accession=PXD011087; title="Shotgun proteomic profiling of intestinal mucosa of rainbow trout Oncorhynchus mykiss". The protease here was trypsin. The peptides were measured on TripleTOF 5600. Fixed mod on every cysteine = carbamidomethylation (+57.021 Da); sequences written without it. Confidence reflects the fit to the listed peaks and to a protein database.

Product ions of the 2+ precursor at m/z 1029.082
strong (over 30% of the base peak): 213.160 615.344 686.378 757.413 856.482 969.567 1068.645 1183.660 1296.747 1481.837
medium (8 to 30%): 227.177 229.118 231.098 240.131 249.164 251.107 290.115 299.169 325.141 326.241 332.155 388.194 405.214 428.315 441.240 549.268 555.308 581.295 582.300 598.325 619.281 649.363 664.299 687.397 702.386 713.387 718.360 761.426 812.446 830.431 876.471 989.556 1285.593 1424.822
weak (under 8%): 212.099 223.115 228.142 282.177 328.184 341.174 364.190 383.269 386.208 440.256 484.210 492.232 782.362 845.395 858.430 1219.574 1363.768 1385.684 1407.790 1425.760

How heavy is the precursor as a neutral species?
The m/z less the proton mass (1.00728), all multiplied by 2, is 2056.149 Da.

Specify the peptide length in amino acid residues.
Number of residues: 19.

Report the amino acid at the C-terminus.
R, arginine.

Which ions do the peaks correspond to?
213.160	b2
229.118	internal LD
231.098	internal TE
240.131	internal AAP
299.169	internal GQL
326.241	b3
328.184	internal LDV
405.214	y3
598.325	y5-NH3
615.344	y5
686.378	y6
757.413	y7
761.426	b7
856.482	y8
969.567	y9
1068.645	y10
1183.660	y11
1296.747	y12
1407.790	y13-NH3
1424.822	y13
1481.837	y14

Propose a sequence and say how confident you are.
VLIYSGQLDVIVAAPLTER
Assignment confidence: almost certain, 99%

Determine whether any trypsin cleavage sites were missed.
There are none.

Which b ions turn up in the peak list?
b2, b3 and b7.

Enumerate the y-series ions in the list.
y3, y5, y6, y7, y8, y9, y10, y11, y12, y13 and y14.